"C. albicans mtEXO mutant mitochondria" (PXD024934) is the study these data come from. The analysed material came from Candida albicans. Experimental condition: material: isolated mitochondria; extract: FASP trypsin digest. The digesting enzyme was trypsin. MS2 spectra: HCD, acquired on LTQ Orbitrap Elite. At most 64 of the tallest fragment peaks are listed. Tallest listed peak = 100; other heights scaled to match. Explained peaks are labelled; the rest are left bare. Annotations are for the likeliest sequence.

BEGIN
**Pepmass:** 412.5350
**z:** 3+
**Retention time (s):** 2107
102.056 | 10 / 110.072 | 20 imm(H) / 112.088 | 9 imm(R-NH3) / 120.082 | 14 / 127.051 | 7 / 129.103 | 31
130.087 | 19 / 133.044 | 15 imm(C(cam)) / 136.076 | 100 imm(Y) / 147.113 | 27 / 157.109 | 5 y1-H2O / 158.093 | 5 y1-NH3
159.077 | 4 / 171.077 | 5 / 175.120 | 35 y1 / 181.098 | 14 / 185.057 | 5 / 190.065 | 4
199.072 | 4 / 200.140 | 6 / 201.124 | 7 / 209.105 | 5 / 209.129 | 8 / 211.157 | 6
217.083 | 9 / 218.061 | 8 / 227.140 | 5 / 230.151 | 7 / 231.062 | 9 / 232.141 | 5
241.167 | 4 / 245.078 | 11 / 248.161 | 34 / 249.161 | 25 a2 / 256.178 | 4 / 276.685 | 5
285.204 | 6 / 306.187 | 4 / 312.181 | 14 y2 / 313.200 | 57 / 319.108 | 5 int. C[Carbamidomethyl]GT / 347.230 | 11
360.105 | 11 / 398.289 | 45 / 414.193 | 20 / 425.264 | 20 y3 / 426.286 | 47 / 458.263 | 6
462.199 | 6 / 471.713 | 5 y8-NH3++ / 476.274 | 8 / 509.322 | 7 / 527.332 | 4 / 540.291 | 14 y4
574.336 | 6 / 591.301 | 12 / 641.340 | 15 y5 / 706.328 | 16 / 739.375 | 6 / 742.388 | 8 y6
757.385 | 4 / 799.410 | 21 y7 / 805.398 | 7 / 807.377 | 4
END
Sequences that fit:
1) LYC[Carbamidomethyl]GTTDLHR	high, 99%
Error: +5.4 ppm
Explained intensity: 36%
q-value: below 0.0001
Species: Candida albicans
Precursor neutral mass: 1234.583 Da
Order taken from the database: L1-C3